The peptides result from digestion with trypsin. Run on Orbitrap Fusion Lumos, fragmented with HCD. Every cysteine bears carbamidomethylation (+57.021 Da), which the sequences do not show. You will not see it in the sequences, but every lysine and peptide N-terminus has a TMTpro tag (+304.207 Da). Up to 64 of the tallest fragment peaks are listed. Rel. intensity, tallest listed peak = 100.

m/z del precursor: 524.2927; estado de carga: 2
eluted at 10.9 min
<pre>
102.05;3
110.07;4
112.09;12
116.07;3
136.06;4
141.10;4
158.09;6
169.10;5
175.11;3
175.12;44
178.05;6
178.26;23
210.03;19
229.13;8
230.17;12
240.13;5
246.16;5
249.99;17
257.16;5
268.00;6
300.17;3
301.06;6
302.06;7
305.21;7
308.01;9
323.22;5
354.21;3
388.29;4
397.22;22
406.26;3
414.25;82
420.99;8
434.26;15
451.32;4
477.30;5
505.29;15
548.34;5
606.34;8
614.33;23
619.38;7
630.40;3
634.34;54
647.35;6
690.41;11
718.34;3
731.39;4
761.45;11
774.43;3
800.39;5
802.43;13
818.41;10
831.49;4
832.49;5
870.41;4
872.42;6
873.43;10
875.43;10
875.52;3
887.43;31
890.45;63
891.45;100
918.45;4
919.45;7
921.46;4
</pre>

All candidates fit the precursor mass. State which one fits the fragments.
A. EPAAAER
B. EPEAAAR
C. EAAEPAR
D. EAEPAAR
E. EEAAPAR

Best fit: D
The b and y ions that match come to 3 for A, 6 for B, 6 for C, 9 for D and 7 for E.

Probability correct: 0.99
Matched peaks:
mz,ion
414.25,y4
634.34,b3
175.12,y1
614.33,y6
397.22,y4-NH3
434.26,b1
505.29,b2
802.43,b5
112.09,R-NH3 immonium
229.13,y2-NH3
606.34,a3
305.21,tag ion
158.09,y1-NH3
246.16,y2
477.30,a2
240.13,internal-PAA
731.39,b4
300.17,y3-NH3
102.05,E immonium
406.26,a1